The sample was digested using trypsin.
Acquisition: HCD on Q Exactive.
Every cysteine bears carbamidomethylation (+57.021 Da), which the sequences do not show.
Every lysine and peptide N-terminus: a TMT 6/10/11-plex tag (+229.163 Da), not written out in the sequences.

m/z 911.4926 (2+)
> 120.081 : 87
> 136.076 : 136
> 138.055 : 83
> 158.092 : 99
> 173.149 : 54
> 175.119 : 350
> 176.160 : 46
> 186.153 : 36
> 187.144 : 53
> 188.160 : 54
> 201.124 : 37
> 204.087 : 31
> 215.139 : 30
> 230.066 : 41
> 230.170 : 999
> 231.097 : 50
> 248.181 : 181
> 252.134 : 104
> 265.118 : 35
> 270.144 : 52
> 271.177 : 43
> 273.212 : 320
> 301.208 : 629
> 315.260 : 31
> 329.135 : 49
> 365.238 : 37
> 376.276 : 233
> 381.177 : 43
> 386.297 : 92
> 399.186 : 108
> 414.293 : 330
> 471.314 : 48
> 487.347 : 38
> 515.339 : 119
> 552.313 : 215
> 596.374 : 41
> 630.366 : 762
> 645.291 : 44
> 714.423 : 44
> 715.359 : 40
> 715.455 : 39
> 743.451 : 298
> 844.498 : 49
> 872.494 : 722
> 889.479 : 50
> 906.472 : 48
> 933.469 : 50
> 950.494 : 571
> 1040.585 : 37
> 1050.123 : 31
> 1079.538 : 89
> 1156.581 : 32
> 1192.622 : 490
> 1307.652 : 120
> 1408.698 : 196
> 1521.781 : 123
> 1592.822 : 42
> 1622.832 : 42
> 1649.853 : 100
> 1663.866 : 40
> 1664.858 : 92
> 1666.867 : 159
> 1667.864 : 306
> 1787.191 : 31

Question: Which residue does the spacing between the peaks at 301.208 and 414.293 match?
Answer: Difference 113.085, in line with leucine or isoleucine (L/I) (residue mass 113.084).

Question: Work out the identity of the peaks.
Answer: whole tag at 230.170, b4 at 630.366, b6 at 872.494, b1 at 301.208, y8 at 950.494, y10 at 1192.622, y1 at 175.119, b2 at 414.293, a1 at 273.212, b5 at 743.451, y4 at 552.313, y12 at 1408.698, immonium Y at 136.076, y13 at 1521.781, y11 at 1307.652, b3 at 515.339, int. EPAT at 399.186, int. PAT-H2O at 252.134, y1-NH3 at 158.092, a2 at 386.297, y9 at 1079.538, int. LT-CO at 187.144, int. PAT at 270.144, y8-NH3 at 933.469, int. TE at 231.097, a6 at 844.498, y2-NH3 at 271.177, a5 at 715.455, a3 at 487.347, b8 at 1040.585, int. YT at 265.118, int. LT at 215.139

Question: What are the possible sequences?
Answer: ALTDLEPATEYTLR, near certain, 99%

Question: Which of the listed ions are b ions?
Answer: b1, b2, b3, b4, b5, b6 and b8.

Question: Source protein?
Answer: Tenascin (TNC, P24821), residues 1853 to 1866.

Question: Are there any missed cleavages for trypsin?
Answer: No.

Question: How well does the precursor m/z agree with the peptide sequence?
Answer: Theory gives m/z 911.4934; the error is then -0.9 ppm.